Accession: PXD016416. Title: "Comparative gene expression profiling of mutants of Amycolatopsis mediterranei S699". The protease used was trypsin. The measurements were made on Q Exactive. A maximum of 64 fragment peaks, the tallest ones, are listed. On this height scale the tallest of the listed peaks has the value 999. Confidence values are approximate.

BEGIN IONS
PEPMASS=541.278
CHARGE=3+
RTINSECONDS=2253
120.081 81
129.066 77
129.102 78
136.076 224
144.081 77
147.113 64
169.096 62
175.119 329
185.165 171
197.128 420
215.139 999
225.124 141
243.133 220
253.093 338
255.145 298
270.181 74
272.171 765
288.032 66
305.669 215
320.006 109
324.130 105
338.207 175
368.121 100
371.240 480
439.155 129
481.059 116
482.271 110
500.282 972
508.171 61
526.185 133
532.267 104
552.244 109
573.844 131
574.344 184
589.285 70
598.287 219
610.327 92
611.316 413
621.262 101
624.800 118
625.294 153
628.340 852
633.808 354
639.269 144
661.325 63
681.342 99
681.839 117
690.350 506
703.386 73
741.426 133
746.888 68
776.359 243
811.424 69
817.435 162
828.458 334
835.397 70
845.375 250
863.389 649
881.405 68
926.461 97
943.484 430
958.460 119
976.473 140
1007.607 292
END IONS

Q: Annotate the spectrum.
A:
215.139,a2
500.282,y4
628.340,y5
272.171,y2
863.389,b8-18
690.350,y12^2
371.240,y3
943.484,y8
197.128,int(VP)
611.316,y5-17
633.808,y11^2
253.093,int(DH)
828.458,y7
175.119,y1
255.145,y2-17
776.359,b7-18
243.133,b2
598.287,y10^2
305.669,y5-18^2
338.207,b3-18
625.294,y11-17^2
225.124,b2-18
976.473,b9-18
741.426,y6
439.155,int(ADHD)
624.800,y11-18^2
681.839,y12-17^2
482.271,y4-18
324.130,int(ADH)
532.267,y9-17^2
368.121,int(DHD)
681.342,y12-18^2
926.461,y8-17
610.327,y5-18
589.285,y10-18^2
811.424,y7-17
746.888,y13^2
881.405,b8
661.325,b6-18

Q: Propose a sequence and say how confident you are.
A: ELLADHDSLQEVPR (confident, 99%)

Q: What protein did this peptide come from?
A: ECF subfamily RNA polymerase sigma-24 factor (RAM_07345, A0A9R0NSU7), residues 149 to 162.

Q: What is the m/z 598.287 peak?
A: Assignment for m/z 598.287: y10^2, i.e. the last 10 residues (DHDSLQEVPR), charge 2+.